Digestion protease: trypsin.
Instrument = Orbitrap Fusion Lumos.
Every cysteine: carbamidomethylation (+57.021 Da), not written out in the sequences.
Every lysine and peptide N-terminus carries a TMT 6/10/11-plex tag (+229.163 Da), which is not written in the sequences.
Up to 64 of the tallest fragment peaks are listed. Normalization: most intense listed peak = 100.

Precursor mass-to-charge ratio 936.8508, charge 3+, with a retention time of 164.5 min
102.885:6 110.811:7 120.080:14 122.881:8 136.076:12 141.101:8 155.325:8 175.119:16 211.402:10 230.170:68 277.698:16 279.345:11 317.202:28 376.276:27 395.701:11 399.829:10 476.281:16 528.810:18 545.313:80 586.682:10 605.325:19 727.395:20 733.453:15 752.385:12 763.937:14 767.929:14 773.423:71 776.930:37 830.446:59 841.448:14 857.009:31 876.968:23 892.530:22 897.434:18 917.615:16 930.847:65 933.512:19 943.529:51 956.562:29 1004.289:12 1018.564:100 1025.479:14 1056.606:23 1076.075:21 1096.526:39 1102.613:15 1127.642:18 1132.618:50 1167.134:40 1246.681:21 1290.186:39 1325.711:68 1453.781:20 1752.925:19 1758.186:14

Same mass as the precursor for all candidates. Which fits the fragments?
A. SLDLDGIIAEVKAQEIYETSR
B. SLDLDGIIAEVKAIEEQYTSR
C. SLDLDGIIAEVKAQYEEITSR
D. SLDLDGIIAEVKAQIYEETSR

Answer C: SLDLDGIIAEVKAQYEEITSR. Matches (b and y ions) = 25 for A, 23 for B, 29 for C and 25 for D.

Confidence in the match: very strong, 99%
Peak identities:
mz,ion
136.076,imm. Y
175.119,y1
230.170,intact tag
317.202,b1
476.281,y4
545.313,b3
605.325,y5
727.395,y10^2+
767.929,y11-H2O^2+
773.423,b5
776.930,y11^2+
830.446,b6
841.448,y12^2+
857.009,b12^2+
876.968,y13^2+
892.530,b13^2+
897.434,y7
930.847,p-H2O^3+
933.512,y14^2+
943.529,b7
956.562,b14^2+
1018.564,y16^2+
1025.479,y8
1056.606,b8
1076.075,y17^2+
1096.526,y9
1102.613,b16^2+
1127.642,b9
1132.618,y18^2+
1167.134,b17^2+
1246.681,y20^2+
1453.781,y10
1752.925,y13